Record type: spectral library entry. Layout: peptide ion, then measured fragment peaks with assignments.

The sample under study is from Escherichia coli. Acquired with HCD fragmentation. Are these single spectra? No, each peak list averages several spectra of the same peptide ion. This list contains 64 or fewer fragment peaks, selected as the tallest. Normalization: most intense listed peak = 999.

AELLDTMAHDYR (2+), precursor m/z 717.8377
101.071 [82]
102.056 [86] (immonium E)
110.072 [84] (immonium H)
120.081 [78]
129.102 [263]
130.086 [65]
136.075 [78] (immonium Y)
143.118 [150]
147.113 [95]
155.082 [66]
157.133 [637]
171.112 [126]
173.092 [372] (a2)
175.119 [252] (y1)
185.128 [341]
187.144 [300]
197.128 [72]
199.180 [124]
201.087 [999] (b2)
201.124 [106] (internal LD-CO)
215.139 [289]
229.094 [63]
229.119 [51] (internal LD)
230.150 [54]
314.171 [524] (b3)
315.169 [176] (b3 13C)
338.182 [845] (y2)
342.200 [78] (internal LLD)
375.167 [72]
399.159 [54]
411.262 [48]
447.197 [80] (y7^2)
453.210 [102] (y3)
497.756 [66]
504.715 [59] (y8^2)
561.256 [66] (y9^2)
590.269 [156] (y4)
591.266 [53] (y4 13C)
617.796 [68] (y10^2)
661.304 [268] (y5)
792.347 [187] (y6)
891.380 [511]
893.392 [439] (y7)
990.413 [58] (y8-H2O)
1004.460 [221]
1008.419 [728] (y8)
1121.507 [323] (y9)
1234.577 [114] (y10)
Confidence in the match: near certain, 99%

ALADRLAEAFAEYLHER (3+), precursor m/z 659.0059
136.076 [467] (immonium Y)
143.118 [62]
147.113 [59]
157.134 [475] (a2)
173.092 [69]
175.119 [296] (y1)
185.129 [231] (b2)
185.165 [171]
187.144 [47]
191.118 [111]
199.180 [72]
201.123 [61]
213.160 [70]
215.139 [57]
221.114 [113] (y3^2)
223.108 [82]
242.150 [59]
249.160 [65]
261.124 [56]
277.656 [64] (y4^2)
304.162 [173] (y2)
359.188 [129] (y5^2)
414.703 [115] (y6-H2O^2)
420.733 [126] (b8^2)
423.709 [72] (y6^2)
424.196 [66] (y3-NH3)
441.221 [549] (y3)
456.753 [58]
459.228 [145] (y7^2)
515.788 [52]
527.294 [77] (b5)
529.786 [61] (b10^2)
532.762 [82] (y8^2)
554.305 [495] (y4)
640.380 [57] (b6)
657.339 [48]
683.416 [72] (a7)
711.418 [129] (b7)
717.368 [730] (y5)
727.373 [168]
798.413 [50]
803.415 [51]
812.467 [56] (a8)
828.398 [84] (y6-H2O)
840.458 [571] (b8)
846.411 [724] (y6)
860.428 [72] (y14^2)
883.503 [112] (a9)
886.943 [50] (y15-H2O^2)
887.438 [66] (y15-NH3^2)
895.946 [500] (y15^2)
911.495 [999] (b9)
917.448 [751] (y7)
945.482 [46]
952.488 [78] (y16^2)
1030.551 [185]
1058.564 [324] (b10)
1064.516 [203] (y8)
1075.643 [86]
1101.608 [69] (a11)
1129.600 [166] (b11)
1135.553 [80] (y9)
1258.644 [256] (b12)
1421.709 [54] (b13)
Confidence in the match: near certain, 99%

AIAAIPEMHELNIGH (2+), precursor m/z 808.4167
120.081 [47]
129.102 [79]
130.086 [40]
136.076 [81]
147.113 [75]
155.081 [112]
156.077 [296] (y1)
157.134 [310] (a2)
159.092 [63]
171.113 [43] (internal IG)
175.119 [67]
185.129 [427] (b2)
190.083 [49]
199.108 [42] (internal PE-CO)
211.144 [101] (internal IP)
213.099 [208] (y2)
214.119 [58]
227.103 [88] (internal PE)
250.119 [45]
257.168 [104]
270.108 [48]
282.181 [63] (internal AIP)
283.104 [48]
284.161 [128]
299.207 [302] (a4)
301.114 [86]
306.159 [96]
324.228 [46]
326.183 [50] (y3)
327.203 [999] (b4)
369.251 [43] (internal IAAI)
372.151 [87]
395.266 [43]
412.292 [58]
440.226 [57] (y4)
442.277 [60]
463.196 [245]
495.202 [70] (internal PEMH)
553.314 [98] (y5)
572.280 [47]
588.778 [254] (y10^2)
610.271 [44]
624.245 [161] (internal PEMHE)
625.258 [48] (internal PEMHE 13C)
645.313 [56] (y11^2)
664.340 [41] (y6-H2O)
682.352 [84] (y6)
738.338 [71]
786.441 [43]
819.411 [94] (y7)
851.373 [257]
928.452 [50]
936.452 [54]
945.418 [46]
950.444 [97] (y8)
965.457 [100]
977.421 [42]
1004.458 [54]
1021.474 [155]
1141.573 [113]
1158.544 [50] (y10-H2O)
1159.531 [81] (y10-NH3)
1176.547 [579] (y10)
1289.625 [54] (y11)
Confidence in the match: near certain, 99%